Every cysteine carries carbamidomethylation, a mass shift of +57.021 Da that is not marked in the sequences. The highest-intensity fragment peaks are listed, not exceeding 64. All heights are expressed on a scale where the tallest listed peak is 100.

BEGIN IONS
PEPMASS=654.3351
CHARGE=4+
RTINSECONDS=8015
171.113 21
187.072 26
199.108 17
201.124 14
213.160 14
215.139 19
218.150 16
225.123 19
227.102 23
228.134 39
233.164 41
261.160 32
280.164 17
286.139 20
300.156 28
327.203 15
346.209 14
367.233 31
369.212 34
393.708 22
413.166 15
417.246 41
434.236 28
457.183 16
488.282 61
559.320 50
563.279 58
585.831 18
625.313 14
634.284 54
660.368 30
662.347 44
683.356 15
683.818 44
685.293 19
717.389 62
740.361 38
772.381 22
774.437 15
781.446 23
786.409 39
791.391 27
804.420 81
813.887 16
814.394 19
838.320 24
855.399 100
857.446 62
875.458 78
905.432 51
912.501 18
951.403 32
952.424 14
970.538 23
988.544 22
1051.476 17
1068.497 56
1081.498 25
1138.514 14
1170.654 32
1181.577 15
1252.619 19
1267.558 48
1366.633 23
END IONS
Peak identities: y2+ (218.15); y3+ (346.21); y4+ (417.25); y5+ (488.28); y6+ (559.32); y6++ (280.16); y7+ (660.37); y8+ (717.39); y9+ (804.42); y10+ (875.46); y11+ (988.54); b2+ (171.11); b6+ (683.36); b8+ (855.40); b10+ (1081.50); b11+ (1138.51); b12+ (1267.56); b12++ (634.28); b13+ (1366.63); b13++ (683.82); b15++ (813.89); y2-NH3+ (201.12); y9-H2O+ (786.41); y9-H2O++ (393.71); y10-H2O+ (857.45); y11-H2O+ (970.54); internal EG (187.07); internal PE-CO (199.11); internal LV (213.16); internal PE (227.10); internal LF-CO (233.16); internal LF (261.16); internal GEV (286.14); internal PEGE (413.17); internal HFGD (457.18); b15++ 13C (814.39)
Possible sequences:
  GLVEHFGDPEGEVLFIASGTAAAQAK - 0.99
Mods: none
Molecular formula: C117H180N30O38
Calculated monoisotopic mass: 2613.3075 Da
Precursor mass error: +1.5 ppm
Cleavages seen: 17 of 25
Species: Aquifex aeolicus
Precursor neutral mass: 2613.311 Da
Likely co-fragmented peptide: ELGIPTVAIYNEVESTAR, 3+, precursor 654.68. Ions: b3+ (300.16); y4+ (434.24); y5+ (563.28); y6+ (662.35); b8+ (781.45); y7+ (791.39); y8+ (905.43); y9+ (1068.50); y10+ (1181.58); y11+ (1252.62)

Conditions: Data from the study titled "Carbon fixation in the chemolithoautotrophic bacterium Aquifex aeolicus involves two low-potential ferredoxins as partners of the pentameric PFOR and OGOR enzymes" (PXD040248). Species sampled: Aquifex aeolicus. Sample conditions: strain: VF5; material: cells; medium: SME mineral medium with H2/CO2 and thiosulfate; time: late exponential phase; extract: soluble fraction. Proteolytic enzyme: trypsin. Spectra from Q Exactive, fragmentation method HCD.